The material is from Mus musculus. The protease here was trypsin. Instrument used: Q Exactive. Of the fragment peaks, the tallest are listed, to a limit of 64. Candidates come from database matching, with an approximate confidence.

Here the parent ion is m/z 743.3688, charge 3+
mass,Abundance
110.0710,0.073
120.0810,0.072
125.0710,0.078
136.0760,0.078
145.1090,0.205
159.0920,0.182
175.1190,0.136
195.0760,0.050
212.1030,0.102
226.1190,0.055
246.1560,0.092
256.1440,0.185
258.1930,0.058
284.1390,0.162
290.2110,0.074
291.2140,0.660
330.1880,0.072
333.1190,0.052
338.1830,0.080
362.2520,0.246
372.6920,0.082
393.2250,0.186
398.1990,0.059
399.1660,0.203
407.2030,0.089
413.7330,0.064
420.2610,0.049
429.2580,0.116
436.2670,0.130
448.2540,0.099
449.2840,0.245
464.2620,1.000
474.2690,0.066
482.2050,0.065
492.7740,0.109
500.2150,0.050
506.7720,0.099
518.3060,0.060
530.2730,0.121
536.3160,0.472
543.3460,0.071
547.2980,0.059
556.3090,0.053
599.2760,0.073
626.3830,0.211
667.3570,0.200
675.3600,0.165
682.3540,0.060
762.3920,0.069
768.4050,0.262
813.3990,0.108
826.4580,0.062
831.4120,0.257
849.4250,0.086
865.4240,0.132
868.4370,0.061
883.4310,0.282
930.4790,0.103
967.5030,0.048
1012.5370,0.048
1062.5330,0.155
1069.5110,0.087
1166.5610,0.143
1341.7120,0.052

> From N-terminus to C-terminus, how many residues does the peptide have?
Number of residues: 18.

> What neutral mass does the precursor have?
2227.085 Da [(m/z − 1.00728) × 3].

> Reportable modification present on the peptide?
Yep: an iTRAQ 4-plex tag on the N-terminus and an iTRAQ 4-plex tag on K18.

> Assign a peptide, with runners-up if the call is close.
- [+144.1021]-TFAPNSSVNPWDTMSSAK[+144.1021] (0.99)

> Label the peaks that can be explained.
120.08 [F immonium], 145.11 [whole tag], 159.09 [W immonium], 212.10 [int. PN], 246.16 [b1], 256.14 [int. PW-CO], 284.14 [int. PW], 291.21 [y1], 362.25 [y2], 393.23 [b2], 399.17 [int. PWD], 436.27 [a3], 449.28 [y3], 464.26 [b3], 500.22 [int. PWDT], 518.31 [y4-H2O], 536.32 [y4], 599.28 [int. PNSSVN], 667.36 [y5], 675.36 [b5], 762.39 [b6], 768.41 [y6], 831.41 [b7-H2O], 849.43 [b7], 865.42 [y7-H2O], 883.43 [y7], 930.48 [b8-H2O], 1062.53 [b9], 1069.51 [y8], 1166.56 [y9]